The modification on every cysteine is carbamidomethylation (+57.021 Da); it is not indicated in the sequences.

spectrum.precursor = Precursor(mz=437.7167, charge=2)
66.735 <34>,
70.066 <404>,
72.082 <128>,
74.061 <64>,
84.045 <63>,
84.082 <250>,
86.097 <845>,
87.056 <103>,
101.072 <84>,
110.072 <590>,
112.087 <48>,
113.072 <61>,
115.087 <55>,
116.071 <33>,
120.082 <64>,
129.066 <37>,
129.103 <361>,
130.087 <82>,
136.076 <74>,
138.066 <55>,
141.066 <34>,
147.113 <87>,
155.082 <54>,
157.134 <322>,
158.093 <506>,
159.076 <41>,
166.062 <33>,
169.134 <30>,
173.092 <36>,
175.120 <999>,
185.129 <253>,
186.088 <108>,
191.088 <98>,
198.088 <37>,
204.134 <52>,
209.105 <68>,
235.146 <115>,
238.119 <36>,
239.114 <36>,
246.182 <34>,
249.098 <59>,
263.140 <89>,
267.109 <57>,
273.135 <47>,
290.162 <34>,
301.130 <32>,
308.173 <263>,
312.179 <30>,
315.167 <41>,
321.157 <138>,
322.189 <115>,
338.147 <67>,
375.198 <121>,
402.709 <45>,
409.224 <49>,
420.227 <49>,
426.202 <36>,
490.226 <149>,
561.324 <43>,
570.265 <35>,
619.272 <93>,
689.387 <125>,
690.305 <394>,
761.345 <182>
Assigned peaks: 175.120: y1 +R | 375.198: y3 +AE | 490.226: y4 +D | 619.272: y5 +E | 690.305: y6 +A | 761.345: y7 +A | 185.129: b2 +LA | 158.093: y1-17 | 301.130: y5-18^2 | 157.134: a2 | 84.045: immonium E-18 | 86.097: immonium L/I | 112.087: immonium R-17
Candidate peptides:
1. LAAEDAER, 99%
Mods: none; Error: -0.4 ppm; Bond coverage: 6 of 7; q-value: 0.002; Protein's organism: Streptomyces rimosus; Measured neutral mass: 873.419 Da; Residues the ladder does not order: A6-E7

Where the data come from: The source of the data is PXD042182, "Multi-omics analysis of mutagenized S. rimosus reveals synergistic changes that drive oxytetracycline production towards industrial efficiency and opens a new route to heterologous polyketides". The sample is from Streptomyces rimosus subsp. rimosus. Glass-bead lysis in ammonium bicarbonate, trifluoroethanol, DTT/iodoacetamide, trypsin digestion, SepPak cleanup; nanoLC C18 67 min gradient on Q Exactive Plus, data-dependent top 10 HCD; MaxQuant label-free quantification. Sample details: material: cells. Cleavage enzyme: trypsin. Fragment peaks have been charge-reduced to 1+ wherever their charge could be determined.